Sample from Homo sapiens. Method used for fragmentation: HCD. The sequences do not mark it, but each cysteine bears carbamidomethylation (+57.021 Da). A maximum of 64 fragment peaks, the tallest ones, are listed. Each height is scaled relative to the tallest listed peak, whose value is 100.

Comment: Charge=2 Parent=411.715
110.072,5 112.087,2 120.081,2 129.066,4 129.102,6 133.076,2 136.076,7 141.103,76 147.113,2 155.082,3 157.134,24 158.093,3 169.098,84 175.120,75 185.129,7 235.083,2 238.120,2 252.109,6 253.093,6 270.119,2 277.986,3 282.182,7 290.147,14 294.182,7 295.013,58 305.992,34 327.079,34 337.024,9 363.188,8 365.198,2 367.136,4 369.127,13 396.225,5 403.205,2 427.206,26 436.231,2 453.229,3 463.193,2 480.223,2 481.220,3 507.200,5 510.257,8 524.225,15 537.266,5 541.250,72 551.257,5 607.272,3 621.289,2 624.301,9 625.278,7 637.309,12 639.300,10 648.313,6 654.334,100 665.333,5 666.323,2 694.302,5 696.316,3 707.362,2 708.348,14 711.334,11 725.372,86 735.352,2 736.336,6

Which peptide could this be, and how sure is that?
PALNHDR
Confidence: very strong
Close rivals: none

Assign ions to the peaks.
110.072: immonium H
112.087: immonium R-NH3
141.103: a2
157.134: AL-CO internal
158.093: y1-NH3
169.098: b2
175.120: y1
185.129: AL internal
252.109: NH internal
253.093: HD internal
282.182: b3
290.147: y2
363.188: y6++
367.136: NHD internal
396.225: b4
403.205: parent-NH3++
427.206: y3
436.231: ALNH internal
480.223: LNHD internal
524.225: y4-NH3
541.250: y4
637.309: y5-NH3
648.313: b6
654.334: y5
707.362: y6-H2O
708.348: y6-NH3
725.372: y6